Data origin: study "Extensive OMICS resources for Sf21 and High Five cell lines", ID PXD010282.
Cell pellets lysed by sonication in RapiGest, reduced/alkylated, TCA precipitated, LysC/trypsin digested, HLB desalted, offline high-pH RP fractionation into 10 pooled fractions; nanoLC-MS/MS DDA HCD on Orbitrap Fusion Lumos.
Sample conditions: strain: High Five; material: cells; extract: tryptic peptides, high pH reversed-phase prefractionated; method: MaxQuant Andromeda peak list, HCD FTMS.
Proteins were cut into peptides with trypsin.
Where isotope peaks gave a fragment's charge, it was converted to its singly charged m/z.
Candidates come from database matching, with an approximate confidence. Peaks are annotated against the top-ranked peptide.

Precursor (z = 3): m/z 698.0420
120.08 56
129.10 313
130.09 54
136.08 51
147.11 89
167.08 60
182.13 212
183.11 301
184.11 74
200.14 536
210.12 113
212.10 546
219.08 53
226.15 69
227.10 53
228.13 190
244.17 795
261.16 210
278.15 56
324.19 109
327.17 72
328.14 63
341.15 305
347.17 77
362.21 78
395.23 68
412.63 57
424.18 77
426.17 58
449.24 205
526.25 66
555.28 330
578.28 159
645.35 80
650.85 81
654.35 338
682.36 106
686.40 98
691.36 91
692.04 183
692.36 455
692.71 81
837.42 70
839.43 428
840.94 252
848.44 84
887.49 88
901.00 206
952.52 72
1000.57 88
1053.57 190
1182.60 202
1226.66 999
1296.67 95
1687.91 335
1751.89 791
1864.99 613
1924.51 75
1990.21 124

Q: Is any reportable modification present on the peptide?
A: Yes; oxidation on M5.

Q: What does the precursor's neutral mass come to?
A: First m/z − 1.00728, then × 3: 2091.104 Da.

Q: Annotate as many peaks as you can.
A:
147.11 → y1 +K
244.17 → y2 +P
645.35 → y6
887.49 → y8 +IE
1000.57 → y9 +L
1226.66 → y11 +PE
682.36 → y12^2+ +H
840.94 → y15^2+ +M[Oxidation]VA
1751.89 → y16 +A
1864.99 → y17 +I
228.13 → b2 +QV
129.10 → y1-H2O
130.09 → y1-NH3
226.15 → y2-H2O
1687.91 → y16-CH4SO
210.12 → b2-H2O
324.19 → b3-NH3
395.23 → b4-NH3
848.44 → b8-H2O
650.85 → b12-H2O^2+
200.14 → a2
692.04 → prec-H2O^3+
692.36 → prec-NH3^3+
219.08 → int AM[Oxidation]
227.10 → int PE

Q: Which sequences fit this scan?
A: QVIAM[Oxidation]VAHPELIESSNLPK (almost certain, 99%)

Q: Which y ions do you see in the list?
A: y1, y2, y6, y8, y9, y11, y12, y15, y16 and y17.